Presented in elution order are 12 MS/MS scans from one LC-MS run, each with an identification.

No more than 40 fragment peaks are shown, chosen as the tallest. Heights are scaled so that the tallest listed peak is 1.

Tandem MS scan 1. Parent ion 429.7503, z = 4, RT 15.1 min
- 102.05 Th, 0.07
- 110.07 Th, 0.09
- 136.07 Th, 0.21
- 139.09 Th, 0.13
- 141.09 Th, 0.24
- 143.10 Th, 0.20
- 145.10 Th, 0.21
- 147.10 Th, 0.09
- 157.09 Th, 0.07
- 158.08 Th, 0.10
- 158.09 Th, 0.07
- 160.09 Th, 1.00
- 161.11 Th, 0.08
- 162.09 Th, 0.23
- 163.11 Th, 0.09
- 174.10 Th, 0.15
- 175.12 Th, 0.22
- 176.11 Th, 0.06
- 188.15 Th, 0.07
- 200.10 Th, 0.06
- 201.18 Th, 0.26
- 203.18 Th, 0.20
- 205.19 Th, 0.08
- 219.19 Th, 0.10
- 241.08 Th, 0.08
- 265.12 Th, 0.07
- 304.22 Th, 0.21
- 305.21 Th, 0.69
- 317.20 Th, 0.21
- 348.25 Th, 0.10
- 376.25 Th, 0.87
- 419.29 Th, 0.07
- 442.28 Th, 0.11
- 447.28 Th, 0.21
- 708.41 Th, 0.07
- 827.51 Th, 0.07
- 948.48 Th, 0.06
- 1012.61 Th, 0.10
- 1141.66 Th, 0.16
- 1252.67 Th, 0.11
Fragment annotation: 175.12 (y1 +R), 442.28 (y4++ +YIK[iTRAQ8plex]), 1012.61 (y5 +E), 1141.66 (y6 +E), 376.25 (b1 +[iTRAQ8plex]-A), 447.28 (b2 +A), 158.09 (y1-NH3), 1252.67 (y7-NH3), 348.25 (a1), 419.29 (a2), 136.07 (imm(Y)), 305.21 (intact tag)
Peptide call: [iTRAQ8plex]-AAQEEYIK[iTRAQ8plex]R
Assignment confidence: near certain, 99%
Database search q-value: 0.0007 | Precursor neutral mass: 1714.972 Da

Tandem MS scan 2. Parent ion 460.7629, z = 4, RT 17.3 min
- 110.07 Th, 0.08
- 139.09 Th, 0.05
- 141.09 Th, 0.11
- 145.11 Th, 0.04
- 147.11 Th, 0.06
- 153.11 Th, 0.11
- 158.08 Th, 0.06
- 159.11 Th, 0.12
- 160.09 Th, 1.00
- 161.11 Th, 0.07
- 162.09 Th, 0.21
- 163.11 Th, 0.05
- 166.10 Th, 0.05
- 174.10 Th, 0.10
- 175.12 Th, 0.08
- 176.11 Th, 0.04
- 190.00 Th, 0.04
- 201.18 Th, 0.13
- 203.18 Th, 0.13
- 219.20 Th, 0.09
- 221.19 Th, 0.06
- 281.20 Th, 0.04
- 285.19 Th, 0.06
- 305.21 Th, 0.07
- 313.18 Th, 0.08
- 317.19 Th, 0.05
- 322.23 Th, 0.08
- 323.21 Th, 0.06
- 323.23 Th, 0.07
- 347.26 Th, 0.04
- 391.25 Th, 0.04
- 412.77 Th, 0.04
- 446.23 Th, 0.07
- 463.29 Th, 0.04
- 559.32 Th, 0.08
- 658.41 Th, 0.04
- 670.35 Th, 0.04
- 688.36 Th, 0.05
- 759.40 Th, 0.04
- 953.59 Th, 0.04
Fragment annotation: 175.12 (y1 +R), 317.19 (y3 +AA), 446.23 (y4 +E), 559.32 (y5 +L), 688.36 (y6 +E), 759.40 (y7 +A), 412.77 (b2++ +[iTRAQ8plex]-SK[iTRAQ8plex]), 953.59 (b3 +E), 670.35 (y6-H2O)
Peptide call: [iTRAQ8plex]-SK[iTRAQ8plex]EQAELEAAR
Assignment confidence: very likely, 90%
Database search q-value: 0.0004 | Precursor neutral mass: 1839.022 Da

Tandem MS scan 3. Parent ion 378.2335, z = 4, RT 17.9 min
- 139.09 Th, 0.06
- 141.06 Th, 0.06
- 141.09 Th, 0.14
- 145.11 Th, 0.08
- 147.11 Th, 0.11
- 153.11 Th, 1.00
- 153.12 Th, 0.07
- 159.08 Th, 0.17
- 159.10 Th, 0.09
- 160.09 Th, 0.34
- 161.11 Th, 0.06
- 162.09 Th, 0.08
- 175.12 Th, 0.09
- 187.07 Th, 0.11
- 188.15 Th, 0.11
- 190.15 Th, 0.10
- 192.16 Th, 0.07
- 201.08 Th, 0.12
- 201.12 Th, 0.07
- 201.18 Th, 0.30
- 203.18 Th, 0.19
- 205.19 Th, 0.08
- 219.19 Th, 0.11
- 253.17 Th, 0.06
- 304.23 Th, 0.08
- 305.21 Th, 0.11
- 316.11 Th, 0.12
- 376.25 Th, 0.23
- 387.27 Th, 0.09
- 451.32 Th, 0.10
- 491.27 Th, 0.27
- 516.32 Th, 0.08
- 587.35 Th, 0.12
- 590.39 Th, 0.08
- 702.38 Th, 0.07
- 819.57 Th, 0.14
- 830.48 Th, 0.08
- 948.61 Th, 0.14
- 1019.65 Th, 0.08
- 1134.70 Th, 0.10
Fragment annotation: 451.32 (y1 +K[iTRAQ8plex]), 819.57 (y4 +VLR), 948.61 (y5 +E), 1019.65 (y6 +A), 376.25 (b1 +[iTRAQ8plex]-A), 491.27 (b2 +D), 590.39 (y2-NH3), 316.11 (int. DAE), 305.21 (intact tag)
Peptide call: [iTRAQ8plex]-ADAEVLRK[iTRAQ8plex]
Assignment confidence: near certain, 99%
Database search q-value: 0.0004 | Precursor neutral mass: 1508.905 Da

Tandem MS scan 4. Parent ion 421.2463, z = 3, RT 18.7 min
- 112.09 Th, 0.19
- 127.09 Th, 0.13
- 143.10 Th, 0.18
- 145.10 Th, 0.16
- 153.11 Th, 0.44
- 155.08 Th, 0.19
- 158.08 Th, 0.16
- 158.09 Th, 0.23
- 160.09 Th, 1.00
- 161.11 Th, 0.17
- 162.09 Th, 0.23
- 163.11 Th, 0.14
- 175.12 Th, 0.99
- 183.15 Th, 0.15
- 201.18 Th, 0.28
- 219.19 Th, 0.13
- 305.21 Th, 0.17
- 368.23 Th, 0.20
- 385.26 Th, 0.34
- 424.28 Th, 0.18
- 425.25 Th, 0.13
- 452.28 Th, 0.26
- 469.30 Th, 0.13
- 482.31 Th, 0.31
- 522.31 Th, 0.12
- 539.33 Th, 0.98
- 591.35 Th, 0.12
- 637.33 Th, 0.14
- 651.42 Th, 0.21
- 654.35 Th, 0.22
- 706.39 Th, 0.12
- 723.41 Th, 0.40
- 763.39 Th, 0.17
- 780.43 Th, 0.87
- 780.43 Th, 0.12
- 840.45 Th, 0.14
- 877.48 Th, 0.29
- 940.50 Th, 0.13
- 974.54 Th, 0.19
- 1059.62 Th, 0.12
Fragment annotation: 175.12 (y1 +R), 385.26 (y3 +PL), 482.31 (y4 +P), 539.33 (y5 +G), 654.35 (y6 +D), 452.28 (b1 +[iTRAQ8plex]-F), 723.41 (b3 +RD), 780.43 (b4 +G), 877.48 (b5 +P), 974.54 (b6 +P), 158.09 (y1-NH3), 368.23 (y3-NH3), 522.31 (y5-NH3), 637.33 (y6-NH3), 591.35 (b2-NH3), 706.39 (b3-NH3), 763.39 (b4-NH3), 424.28 (a1), 127.09 (int. GP-CO), 155.08 (int. GP), 112.09 (imm(R-NH3)), 305.21 (intact tag)
Peptide call: [iTRAQ8plex]-FRDGPPLR
Assignment confidence: near certain, 99%
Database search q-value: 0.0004 | Precursor neutral mass: 1260.717 Da

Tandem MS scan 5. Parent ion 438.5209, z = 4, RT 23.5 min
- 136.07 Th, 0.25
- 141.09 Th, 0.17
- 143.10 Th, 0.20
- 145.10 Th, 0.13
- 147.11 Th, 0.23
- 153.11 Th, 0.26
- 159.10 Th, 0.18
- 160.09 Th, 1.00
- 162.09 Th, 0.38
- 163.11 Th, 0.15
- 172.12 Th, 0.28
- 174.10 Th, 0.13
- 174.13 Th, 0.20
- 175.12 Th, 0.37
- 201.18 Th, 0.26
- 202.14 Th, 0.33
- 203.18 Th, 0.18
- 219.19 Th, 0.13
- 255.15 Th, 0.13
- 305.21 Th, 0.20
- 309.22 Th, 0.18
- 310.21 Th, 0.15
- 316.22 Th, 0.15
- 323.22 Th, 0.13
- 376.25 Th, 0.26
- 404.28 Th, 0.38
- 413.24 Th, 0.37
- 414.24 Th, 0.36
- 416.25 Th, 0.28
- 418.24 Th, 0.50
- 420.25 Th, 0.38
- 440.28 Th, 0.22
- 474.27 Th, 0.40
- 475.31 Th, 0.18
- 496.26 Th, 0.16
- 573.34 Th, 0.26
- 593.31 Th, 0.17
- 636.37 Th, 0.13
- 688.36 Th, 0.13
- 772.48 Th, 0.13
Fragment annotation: 175.12 (y1 +R), 474.27 (y4 +GIE), 573.34 (y5 +V), 688.36 (y6 +D), 404.28 (b1 +[iTRAQ8plex]-V)
Peptide call: [iTRAQ8plex]-VINK[iTRAQ8plex]DVGIER
Assignment confidence: near certain, 99%
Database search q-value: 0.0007 | Precursor neutral mass: 1750.054 Da

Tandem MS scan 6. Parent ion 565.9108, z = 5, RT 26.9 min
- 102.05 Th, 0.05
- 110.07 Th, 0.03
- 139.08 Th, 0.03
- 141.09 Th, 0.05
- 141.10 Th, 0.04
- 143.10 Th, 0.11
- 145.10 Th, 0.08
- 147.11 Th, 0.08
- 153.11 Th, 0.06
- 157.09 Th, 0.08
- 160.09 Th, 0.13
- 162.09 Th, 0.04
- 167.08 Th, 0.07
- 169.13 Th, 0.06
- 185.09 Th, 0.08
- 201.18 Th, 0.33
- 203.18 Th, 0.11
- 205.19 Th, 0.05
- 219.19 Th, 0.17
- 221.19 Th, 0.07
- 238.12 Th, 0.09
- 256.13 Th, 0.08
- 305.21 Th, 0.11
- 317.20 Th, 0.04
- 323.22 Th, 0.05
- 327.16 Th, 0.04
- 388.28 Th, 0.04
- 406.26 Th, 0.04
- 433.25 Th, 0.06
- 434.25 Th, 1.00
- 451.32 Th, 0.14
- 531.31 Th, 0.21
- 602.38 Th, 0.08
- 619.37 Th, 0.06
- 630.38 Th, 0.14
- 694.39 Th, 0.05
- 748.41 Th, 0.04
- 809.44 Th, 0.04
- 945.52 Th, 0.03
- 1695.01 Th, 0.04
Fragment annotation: 451.32 (y1 +K[iTRAQ8plex]), 694.39 (y3 +EN), 434.25 (b1 +[iTRAQ8plex]-E), 531.31 (b2 +P), 630.38 (b3 +V), 406.26 (a1), 602.38 (a3), 157.09 (int. PS-CO), 167.08 (int. PS-H2O), 185.09 (int. PS), 238.12 (int. PSA-H2O), 256.13 (int. PSA), 327.16 (int. PSAA), 619.37 (int. EGK[iTRAQ8plex]), 748.41 (int. EGK[iTRAQ8plex]E), 102.05 (imm(E)), 305.21 (intact tag)
Peptide call: [iTRAQ8plex]-EPVPSAAEGK[iTRAQ8plex]EELADENK[iTRAQ8plex]
Assignment confidence: very likely, 90%
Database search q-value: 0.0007 | Precursor neutral mass: 2824.518 Da

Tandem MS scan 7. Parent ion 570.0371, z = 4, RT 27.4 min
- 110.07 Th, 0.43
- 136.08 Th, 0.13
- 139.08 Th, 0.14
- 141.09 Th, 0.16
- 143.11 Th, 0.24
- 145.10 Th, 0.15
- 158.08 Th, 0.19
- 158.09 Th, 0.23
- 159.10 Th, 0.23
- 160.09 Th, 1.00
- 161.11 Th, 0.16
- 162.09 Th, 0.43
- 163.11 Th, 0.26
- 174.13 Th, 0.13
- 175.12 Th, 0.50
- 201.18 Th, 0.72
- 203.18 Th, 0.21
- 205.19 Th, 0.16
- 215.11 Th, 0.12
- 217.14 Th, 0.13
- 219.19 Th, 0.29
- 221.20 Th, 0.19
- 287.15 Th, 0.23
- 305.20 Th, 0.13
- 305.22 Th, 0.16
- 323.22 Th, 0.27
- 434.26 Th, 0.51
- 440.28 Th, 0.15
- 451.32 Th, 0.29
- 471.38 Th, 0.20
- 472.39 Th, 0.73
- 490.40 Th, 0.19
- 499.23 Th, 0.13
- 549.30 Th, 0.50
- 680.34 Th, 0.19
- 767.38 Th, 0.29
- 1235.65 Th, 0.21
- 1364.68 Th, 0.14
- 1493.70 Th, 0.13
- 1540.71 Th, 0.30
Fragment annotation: 175.12 (y1 +R), 549.30 (y5), 680.34 (y6 +M), 767.38 (y7 +S), 1540.71 (y13), 434.26 (b1 +[iTRAQ8plex]-E), 158.09 (y1-NH3), 1235.65 (b7-NH3), 1364.68 (b8-NH3)
Peptide call: [iTRAQ8plex]-EFRPFRDEESMSSVTR
Assignment confidence: very likely, 90%
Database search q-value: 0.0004 | Precursor neutral mass: 2276.119 Da

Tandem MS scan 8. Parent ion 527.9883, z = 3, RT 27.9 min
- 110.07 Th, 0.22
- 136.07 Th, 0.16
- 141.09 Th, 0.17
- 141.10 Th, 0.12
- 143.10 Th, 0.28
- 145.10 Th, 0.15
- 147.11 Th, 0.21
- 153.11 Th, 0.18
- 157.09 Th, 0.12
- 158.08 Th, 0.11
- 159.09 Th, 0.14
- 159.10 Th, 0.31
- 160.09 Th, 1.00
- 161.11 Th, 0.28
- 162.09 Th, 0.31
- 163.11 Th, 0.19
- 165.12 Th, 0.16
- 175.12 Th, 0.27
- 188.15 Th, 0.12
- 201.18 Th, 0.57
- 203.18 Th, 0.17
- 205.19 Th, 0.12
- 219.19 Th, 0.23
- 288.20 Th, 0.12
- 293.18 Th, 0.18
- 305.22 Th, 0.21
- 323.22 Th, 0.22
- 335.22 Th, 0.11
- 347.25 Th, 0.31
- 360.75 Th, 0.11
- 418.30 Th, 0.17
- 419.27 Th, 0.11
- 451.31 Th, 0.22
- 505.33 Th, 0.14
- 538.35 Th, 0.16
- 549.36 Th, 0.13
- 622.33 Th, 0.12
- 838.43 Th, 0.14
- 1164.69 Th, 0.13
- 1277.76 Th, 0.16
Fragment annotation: 175.12 (y1 +R), 288.20 (y2 +I), 360.75 (y3++ +K[iTRAQ8plex]), 1164.69 (y7), 418.30 (b1 +[iTRAQ8plex]-L), 505.33 (b2 +S), 1277.76 (b6-NH3)
Peptide call: [iTRAQ8plex]-LSIEDK[iTRAQ8plex]IR
Assignment confidence: very likely, 90%
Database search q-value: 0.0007 | Precursor neutral mass: 1580.943 Da

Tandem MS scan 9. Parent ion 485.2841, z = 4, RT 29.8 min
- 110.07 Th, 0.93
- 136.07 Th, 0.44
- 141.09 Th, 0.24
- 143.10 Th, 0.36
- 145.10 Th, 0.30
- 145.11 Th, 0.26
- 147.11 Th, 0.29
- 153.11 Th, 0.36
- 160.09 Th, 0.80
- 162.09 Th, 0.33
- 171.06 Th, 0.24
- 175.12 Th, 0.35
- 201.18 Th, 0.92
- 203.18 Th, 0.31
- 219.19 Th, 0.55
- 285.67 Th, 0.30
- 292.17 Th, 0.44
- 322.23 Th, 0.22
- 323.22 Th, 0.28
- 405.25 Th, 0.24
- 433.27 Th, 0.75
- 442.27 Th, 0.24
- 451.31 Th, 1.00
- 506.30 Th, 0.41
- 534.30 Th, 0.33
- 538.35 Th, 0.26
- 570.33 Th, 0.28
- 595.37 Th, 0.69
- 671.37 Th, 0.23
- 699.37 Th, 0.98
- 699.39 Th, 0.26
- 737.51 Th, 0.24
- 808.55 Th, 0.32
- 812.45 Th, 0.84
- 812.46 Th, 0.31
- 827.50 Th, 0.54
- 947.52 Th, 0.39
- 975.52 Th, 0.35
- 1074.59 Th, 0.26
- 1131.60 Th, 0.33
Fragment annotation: 451.31 (y1 +K[iTRAQ8plex]), 538.35 (y2 +S), 595.37 (y3 +G), 433.27 (b1 +[iTRAQ8plex]-Q), 570.33 (b2 +H), 285.67 (b2++), 699.37 (b3 +E), 812.46 (b4 +L), 975.52 (b5 +Y), 1074.59 (b6 +V), 1131.60 (b7 +G), 671.37 (a3), 947.52 (a5), 110.07 (imm(H)), 136.07 (imm(Y))
Peptide call: [iTRAQ8plex]-QHELYVGVLGSK[iTRAQ8plex]
Assignment confidence: near certain, 99%
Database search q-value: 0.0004 | Precursor neutral mass: 1937.107 Da

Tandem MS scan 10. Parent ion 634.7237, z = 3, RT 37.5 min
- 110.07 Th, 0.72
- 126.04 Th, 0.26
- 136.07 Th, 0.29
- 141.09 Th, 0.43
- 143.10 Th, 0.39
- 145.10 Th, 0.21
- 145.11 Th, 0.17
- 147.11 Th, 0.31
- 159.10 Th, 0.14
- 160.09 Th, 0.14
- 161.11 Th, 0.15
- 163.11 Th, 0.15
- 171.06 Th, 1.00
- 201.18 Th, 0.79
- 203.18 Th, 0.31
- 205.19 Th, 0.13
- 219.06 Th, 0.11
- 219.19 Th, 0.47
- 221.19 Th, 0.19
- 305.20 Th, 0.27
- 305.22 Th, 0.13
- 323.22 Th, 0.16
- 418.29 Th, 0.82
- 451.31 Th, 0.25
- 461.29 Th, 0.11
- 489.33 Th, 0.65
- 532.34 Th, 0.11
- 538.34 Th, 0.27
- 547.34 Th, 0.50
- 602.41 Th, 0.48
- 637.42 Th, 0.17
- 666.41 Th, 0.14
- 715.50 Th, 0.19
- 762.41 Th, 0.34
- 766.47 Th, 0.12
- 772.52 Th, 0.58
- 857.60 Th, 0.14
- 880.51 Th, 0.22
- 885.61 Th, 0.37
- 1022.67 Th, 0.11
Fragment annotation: 451.31 (y1 +K[iTRAQ8plex]), 538.34 (y2 +S), 637.42 (y3 +V), 766.47 (y4 +E), 880.51 (y5 +N), 418.29 (b1 +[iTRAQ8plex]-L), 489.33 (b2 +A), 602.41 (b3 +I), 715.50 (b4 +L), 772.52 (b5 +G), 885.61 (b6 +I), 1022.67 (b7 +H), 110.07 (imm(H))
Peptide call: [iTRAQ8plex]-LAILGIHNEVSK[iTRAQ8plex]
Assignment confidence: near certain, 99%
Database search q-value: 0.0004 | Precursor neutral mass: 1901.149 Da

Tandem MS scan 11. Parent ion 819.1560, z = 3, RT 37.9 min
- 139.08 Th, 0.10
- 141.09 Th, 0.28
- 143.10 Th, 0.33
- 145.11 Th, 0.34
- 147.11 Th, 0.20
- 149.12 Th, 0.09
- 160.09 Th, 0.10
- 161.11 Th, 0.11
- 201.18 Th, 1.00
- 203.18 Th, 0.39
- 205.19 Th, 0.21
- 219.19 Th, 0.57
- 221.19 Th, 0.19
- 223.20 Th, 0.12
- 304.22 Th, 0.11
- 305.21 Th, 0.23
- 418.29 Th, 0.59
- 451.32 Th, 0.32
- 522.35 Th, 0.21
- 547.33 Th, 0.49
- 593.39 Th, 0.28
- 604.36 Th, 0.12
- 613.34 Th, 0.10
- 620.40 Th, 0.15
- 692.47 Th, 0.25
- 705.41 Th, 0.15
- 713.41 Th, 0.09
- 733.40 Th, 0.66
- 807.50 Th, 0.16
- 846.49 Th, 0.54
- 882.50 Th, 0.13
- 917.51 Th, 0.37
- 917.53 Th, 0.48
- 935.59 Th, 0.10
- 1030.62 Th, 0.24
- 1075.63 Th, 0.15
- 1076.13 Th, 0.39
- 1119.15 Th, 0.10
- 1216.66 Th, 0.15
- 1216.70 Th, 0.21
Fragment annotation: 451.32 (y1 +K[iTRAQ8plex]), 522.35 (y2 +A), 593.39 (y3 +A), 692.47 (y4 +V), 807.50 (y5 +D), 620.40 (y6++ +K[iTRAQ8plex]), 418.29 (b1 +[iTRAQ8plex]-L), 547.33 (b2 +E), 604.36 (b3 +G), 733.40 (b4 +E), 846.49 (b5 +L), 917.53 (b6 +A), 1030.62 (b7 +L), 1216.66 (b9 +AD), 882.50 (b11++ +K[iTRAQ8plex]D), 705.41 (a4), 305.21 (intact tag)
Peptide call: [iTRAQ8plex]-LEGELALADK[iTRAQ8plex]DVAAK[iTRAQ8plex]
Assignment confidence: near certain, 99%
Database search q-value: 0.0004 | Precursor neutral mass: 2454.446 Da

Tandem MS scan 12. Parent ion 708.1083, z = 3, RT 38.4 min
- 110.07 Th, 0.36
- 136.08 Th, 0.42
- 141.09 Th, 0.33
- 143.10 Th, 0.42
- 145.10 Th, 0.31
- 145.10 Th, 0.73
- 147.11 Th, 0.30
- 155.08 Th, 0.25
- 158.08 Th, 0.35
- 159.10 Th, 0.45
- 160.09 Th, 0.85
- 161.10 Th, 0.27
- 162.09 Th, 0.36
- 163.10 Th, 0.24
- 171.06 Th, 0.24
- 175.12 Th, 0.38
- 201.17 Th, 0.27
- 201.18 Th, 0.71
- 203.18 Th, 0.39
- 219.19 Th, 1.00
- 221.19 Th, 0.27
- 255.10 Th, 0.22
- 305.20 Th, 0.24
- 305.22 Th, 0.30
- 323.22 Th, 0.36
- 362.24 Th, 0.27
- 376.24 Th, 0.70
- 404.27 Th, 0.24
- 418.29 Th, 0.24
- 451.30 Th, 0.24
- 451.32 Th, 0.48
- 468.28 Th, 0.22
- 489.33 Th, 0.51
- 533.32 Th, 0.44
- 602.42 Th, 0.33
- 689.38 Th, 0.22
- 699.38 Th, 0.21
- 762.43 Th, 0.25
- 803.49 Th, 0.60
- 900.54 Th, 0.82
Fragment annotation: 175.12 (y1 +R), 803.49 (y7), 900.54 (y8 +P), 376.24 (b1 +[iTRAQ8plex]-A), 489.33 (b2 +I), 602.42 (b3 +L)
Peptide call: [iTRAQ8plex]-AILSTK[iTRAQ8plex]PPGTFLLR
Assignment confidence: very likely, 90%
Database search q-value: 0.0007 | Precursor neutral mass: 2121.303 Da

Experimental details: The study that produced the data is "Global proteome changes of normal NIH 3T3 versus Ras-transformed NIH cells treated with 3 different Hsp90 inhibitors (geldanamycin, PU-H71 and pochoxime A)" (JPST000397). Sample organism: Mus musculus. An isogenic pair of normal and Ras-transformed NIH-3T3 mouse fibroblasts was used to test how three chemically different Hsp90 inhibitors (geldanamycin, PU-H71, pochoxime A) change the proteome, and whether transformed cells are more sensitive. Cells were treated at IC25 doses or with DMSO for 24 h, and the eight conditions were multiplexed with iTRAQ 8-plex in three biological experiments, each fractionated before LC-MS/MS. Sample details: material: cultured fibroblast cells; time: 24 h treatment; medium: DMEM with 10% fetal bovine serum; mixed in run: normal NIH-3T3 and Ras-transformed NIH-3T3 cells treated with vehicle (DMSO), geldanamycin, PU-H71 or pochoxime A. Cleaved with trypsin. MS instrument: TripleTOF 5600.